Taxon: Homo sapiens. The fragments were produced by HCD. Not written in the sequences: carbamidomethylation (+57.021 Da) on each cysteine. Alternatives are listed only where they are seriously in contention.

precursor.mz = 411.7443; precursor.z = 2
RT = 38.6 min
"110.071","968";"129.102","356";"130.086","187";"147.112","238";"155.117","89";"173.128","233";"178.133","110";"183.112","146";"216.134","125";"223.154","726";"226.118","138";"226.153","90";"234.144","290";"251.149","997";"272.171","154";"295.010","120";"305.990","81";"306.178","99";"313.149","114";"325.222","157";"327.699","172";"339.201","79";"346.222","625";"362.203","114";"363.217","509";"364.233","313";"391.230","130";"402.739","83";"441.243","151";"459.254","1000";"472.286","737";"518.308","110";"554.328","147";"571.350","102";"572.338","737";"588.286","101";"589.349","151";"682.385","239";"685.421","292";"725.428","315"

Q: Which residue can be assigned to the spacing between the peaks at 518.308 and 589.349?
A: Gap of 71.041 observed, consistent with residue mass 71.037 for alanine (A).

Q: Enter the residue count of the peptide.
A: Number of residues: 8.

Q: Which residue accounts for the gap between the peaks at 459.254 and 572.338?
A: The residue mass of leucine or isoleucine (L/I) is 113.084, which matches the gap of 113.084.

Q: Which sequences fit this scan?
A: HLLPGASK
Confidence: 99%
Other contenders: nothing close

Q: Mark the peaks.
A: 110.071 immonium H, 129.102 y1-H2O, 130.086 y1-NH3, 147.112 y1, 216.134 y2-H2O, 223.154 a2, 226.118 internal-PGA, 234.144 y2, 251.149 b2, 313.149 internal-PGAS, 339.201 internal-LPGA, 346.222 b3-H2O, 362.203 y4, 364.233 b3, 402.739 precursor-H2O 2+, 441.243 y5-H2O, 459.254 y5, 518.308 b5, 554.328 y6-H2O, 572.338 y6, 589.349 b6, 685.421 y7

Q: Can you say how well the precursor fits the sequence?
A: Using the theoretical m/z of 411.7452, one obtains an error of -2.3 ppm.

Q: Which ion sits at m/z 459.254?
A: The signal at m/z 459.254 corresponds to y5, namely the last 5 residues (PGASK), charge 1+.